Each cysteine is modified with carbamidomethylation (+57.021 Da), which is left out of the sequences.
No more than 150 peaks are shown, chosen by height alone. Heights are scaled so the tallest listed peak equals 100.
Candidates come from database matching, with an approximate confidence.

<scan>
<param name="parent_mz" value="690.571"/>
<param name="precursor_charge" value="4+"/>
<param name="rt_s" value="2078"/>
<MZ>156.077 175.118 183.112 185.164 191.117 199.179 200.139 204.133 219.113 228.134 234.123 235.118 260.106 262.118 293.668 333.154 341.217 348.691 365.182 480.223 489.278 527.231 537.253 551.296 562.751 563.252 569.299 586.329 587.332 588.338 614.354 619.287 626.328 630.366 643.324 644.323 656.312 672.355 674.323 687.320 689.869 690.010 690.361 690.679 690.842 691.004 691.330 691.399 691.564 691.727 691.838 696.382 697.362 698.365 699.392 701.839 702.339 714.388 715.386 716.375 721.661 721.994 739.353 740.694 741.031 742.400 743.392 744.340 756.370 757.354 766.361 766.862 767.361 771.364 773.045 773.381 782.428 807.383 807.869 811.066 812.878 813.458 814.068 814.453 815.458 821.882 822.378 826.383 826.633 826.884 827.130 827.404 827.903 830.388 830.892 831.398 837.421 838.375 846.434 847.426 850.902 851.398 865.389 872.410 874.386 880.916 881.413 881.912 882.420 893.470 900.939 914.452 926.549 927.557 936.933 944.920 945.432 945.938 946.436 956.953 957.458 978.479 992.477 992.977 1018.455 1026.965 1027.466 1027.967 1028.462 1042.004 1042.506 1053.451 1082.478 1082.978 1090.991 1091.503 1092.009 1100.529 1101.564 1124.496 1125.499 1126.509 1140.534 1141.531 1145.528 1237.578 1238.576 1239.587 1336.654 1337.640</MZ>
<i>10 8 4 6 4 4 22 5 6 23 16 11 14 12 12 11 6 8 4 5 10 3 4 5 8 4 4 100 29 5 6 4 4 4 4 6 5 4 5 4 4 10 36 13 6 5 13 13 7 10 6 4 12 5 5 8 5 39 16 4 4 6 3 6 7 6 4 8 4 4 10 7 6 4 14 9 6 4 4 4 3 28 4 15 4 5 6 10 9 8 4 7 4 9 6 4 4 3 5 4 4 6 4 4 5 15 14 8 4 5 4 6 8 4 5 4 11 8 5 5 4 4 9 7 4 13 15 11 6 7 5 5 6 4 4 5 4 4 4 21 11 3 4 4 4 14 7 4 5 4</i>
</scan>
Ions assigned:
* 365.18 = y3
* 674.32 = y6
* 644.32 = y12²⁺
* 701.84 = y13²⁺
* 766.36 = y14²⁺
* 830.39 = y15²⁺
* 880.92 = y16²⁺
* 945.43 = y17²⁺
* 1026.97 = y18²⁺
* 1090.99 = y19²⁺
* 1140.53 = y20²⁺
* 262.12 = b2
* 333.15 = b3
* 480.22 = b4
* 656.31 = y6-H2O
* 757.35 = y14-H2O²⁺
* 821.88 = y15-NH3²⁺
* 872.41 = y16-NH3²⁺
* 936.93 = y17-NH3²⁺
* 1018.46 = y18-NH3²⁺
* 1082.48 = b9-H2O
* 234.12 = a2
* 702.34 = y13²⁺+i
* 766.86 = y14²⁺+i
* 767.36 = y14²⁺+2i
* 822.38 = y15-NH3²⁺+i
* 830.89 = y15²⁺+i
* 831.40 = y15²⁺+2i
* 881.41 = y16²⁺+i
* 881.91 = y16²⁺+2i
* 882.42 = y16²⁺+3i
* 945.94 = y17²⁺+i
* 946.44 = y17²⁺+2i
* 1027.47 = y18²⁺+i
* 1027.97 = y18²⁺+2i
* 1028.46 = y18²⁺+3i
Interpretation: NFAFVQYETQEDASRALDATHMSK 99%
Monoisotopic mass: 2758.2657 Da
Share of listed intensity explained: 22%
Bonds covered: 13 of 23
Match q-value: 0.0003
Measured neutral mass: 2758.255 Da
Residues whose order the peaks leave open: N1-F2, A13-D18, A19-H21, M22-K24

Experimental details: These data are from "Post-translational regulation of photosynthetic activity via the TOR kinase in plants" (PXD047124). Organism: Nicotiana benthamiana. Enzyme used for proteolysis: trypsin. Fragmentation was carried out by HCD, with Q Exactive as the instrument.